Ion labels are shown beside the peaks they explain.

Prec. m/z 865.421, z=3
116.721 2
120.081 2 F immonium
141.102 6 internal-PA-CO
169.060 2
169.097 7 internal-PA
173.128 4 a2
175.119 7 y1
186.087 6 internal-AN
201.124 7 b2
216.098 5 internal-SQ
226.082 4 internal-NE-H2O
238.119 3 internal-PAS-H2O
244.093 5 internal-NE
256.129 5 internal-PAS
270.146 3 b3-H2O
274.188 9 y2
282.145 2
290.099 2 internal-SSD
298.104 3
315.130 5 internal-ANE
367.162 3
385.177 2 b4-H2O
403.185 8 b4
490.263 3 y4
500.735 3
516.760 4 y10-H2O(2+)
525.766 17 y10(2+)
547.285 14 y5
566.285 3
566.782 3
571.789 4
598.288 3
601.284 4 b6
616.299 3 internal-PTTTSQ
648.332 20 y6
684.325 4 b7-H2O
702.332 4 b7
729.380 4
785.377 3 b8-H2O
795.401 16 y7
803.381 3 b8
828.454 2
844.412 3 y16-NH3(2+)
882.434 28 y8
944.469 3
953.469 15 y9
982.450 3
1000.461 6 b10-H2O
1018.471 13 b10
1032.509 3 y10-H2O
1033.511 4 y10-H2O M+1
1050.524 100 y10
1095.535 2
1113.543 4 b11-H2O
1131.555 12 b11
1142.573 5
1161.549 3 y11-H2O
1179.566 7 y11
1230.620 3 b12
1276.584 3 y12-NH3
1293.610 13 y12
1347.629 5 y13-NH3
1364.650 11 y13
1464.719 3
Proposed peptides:
1. LSSDPTTTSQLVANEPASFTGSEVR: very high, 99%
Modified residues: none
Molecular formula: C109H176N30O43
Monoisotopic mass: 2593.2508 Da
Matched intensity: 89%
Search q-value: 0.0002
Precursor neutral mass: 2593.241 Da

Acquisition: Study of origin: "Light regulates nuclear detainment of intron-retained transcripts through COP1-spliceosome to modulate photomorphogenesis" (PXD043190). The sample was taken from Arabidopsis thaliana. Enzymatic digestion was performed using trypsin. Fragmentation by HCD; spectra measured on Orbitrap Fusion.